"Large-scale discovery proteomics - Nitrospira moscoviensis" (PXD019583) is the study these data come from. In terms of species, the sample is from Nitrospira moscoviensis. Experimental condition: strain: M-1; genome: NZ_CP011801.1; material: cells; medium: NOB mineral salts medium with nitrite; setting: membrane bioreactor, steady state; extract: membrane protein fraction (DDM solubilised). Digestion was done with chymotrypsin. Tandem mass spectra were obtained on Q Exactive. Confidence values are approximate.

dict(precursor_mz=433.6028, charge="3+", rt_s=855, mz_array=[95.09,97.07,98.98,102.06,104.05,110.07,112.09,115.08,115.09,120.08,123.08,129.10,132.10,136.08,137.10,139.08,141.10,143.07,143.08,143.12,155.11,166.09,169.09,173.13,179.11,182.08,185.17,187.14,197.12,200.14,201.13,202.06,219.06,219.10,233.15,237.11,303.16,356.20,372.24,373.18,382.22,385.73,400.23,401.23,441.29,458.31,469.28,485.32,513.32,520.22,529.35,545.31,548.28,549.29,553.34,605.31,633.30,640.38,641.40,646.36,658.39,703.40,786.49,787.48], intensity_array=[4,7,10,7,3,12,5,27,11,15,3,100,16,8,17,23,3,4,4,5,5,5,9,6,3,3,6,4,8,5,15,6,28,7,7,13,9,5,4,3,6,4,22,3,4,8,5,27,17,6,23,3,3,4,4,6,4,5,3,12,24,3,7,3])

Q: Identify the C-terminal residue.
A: Leucine or isoleucine [L/I].

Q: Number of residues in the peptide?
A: Its length is 12 residues.

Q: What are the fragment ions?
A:
102.06 imm(E)
112.09 imm(R-NH3)
132.10 y1
372.24 a4
382.22 b4-H2O
385.73 b7^2+
400.23 b4
458.31 y4
485.32 a5
513.32 b5
529.35 y5
640.38 y6-H2O
658.39 y6
786.49 y7

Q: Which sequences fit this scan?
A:
- RAATIKEAGRLL (0.99)

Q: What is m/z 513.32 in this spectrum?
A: m/z 513.32 is labelled b5, which refers to the first 5 residues (RAATI), charge 1+.

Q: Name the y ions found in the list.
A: y1, y4, y5, y6 and y7.

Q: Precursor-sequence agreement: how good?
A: That is an error of +2.7 ppm, since the calculated m/z is 433.6016.